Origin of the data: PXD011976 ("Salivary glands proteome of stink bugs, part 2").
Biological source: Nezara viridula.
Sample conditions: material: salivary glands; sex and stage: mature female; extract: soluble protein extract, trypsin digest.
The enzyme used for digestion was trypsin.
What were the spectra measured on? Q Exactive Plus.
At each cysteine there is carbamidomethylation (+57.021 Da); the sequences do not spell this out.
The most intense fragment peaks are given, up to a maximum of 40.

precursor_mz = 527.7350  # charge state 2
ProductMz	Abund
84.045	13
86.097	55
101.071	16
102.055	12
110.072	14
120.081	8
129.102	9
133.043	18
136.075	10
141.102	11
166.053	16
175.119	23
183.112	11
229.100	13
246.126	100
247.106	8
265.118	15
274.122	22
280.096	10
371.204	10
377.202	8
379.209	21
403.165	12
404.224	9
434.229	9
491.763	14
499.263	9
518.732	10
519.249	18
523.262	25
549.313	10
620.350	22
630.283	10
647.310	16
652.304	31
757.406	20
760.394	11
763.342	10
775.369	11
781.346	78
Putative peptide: CLEEGQYR
Confidence in the match: fairly high
Matched intensity: 58% | Bonds covered: 4 of 7 | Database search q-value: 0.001 | Organism: Nezara viridula | Precursor neutral mass: 1053.455 Da | Order not shown by the fragments: C1-L2, G5-Y7
Fragment matches: 175.119 y1, 523.262 y4, 652.304 y5, 781.346 y6, 274.122 b2, 403.165 b3, 763.342 y6-H2O, 133.043 a1, 246.126 a2, 518.732 prec-H2O^2, 84.045 immonium E-H2O, 86.097 immonium L/I, 101.071 immonium Q, 102.055 immonium E, 136.075 immonium Y
Likely interfering peptide: APQHAAVGFR/2 at m/z 527.28, with 379.209 y3, 549.313 y5, 620.350 y6, 757.406 y7